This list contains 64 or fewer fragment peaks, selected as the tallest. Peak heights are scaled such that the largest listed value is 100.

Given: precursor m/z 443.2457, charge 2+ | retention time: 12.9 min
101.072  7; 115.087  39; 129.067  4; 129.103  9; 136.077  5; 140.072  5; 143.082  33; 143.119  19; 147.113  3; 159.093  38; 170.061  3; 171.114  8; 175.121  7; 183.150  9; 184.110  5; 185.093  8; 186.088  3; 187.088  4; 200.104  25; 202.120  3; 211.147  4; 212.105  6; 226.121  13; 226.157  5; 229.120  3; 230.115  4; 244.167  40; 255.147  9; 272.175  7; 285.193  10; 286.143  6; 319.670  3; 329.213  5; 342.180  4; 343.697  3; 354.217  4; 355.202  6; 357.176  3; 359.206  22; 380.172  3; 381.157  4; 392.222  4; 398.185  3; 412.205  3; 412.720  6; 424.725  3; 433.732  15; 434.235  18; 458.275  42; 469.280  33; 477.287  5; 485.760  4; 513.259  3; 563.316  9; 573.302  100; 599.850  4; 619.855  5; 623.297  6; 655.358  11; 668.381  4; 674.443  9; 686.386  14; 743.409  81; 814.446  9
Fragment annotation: 175.121 is y1 +R, 272.175 is y2 +P, 359.206 is y3 +S, 458.275 is y4 +V, 573.302 is y5 +D, 686.386 is y6 +L, 343.697 is y6^2, 743.409 is y7 +G, 814.446 is y8 +A, 143.082 is b2 +AA, 200.104 is b3 +G, 255.147 is y2-NH3, 342.180 is y3-NH3, 668.381 is y6-H2O, 115.087 is a2, 101.072 is int AG-CO, 129.067 is int AG, 143.119 is int GL-CO, 171.114 is int GL, 185.093 is int SP, 229.120 is int LD, 286.143 is int GLD
Sequence: AAGLDVSPR (99%)
Bond coverage: 8 of 8
Source protein: Pyridine nucleotide-disulfide oxidoreductase (C3Y92_14575, A0A4P6HMG7)
Residues: 263-271
Measured neutral mass: 884.477 Da
Order taken from the database: none

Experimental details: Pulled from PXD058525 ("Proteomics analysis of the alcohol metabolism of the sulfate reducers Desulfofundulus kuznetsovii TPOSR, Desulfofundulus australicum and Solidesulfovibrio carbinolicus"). Label-free proteomics of sulfate-reducing bacteria grown on different alcohols as electron donors, with lactate as a non-alcohol control, to identify the alcohol dehydrogenases and aldehyde oxidoreductases used. Desulfofundulus kuznetsovii TPOSR was grown on methanol, ethanol, propanediols, butanol, pentanol and heptanol, with and without cobalt and vitamin B12. Desulfofundulus australicum and Solidesulfovibrio carbinolicus were grown on methanol, ethanol and lactate, in biological triplicates. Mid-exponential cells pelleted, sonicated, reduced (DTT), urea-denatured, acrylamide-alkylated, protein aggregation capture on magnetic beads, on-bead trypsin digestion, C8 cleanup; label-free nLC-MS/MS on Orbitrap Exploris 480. Sample conditions: material: cells; genotype: wild type; treatment: electron donor: ethanol; dose: 20 mM; medium: sulfate basal medium with cobalt and vitamin B12; time: mid-exponential phase. Cleaved with trypsin. Fragmentation: HCD; instrument: Orbitrap Exploris 480.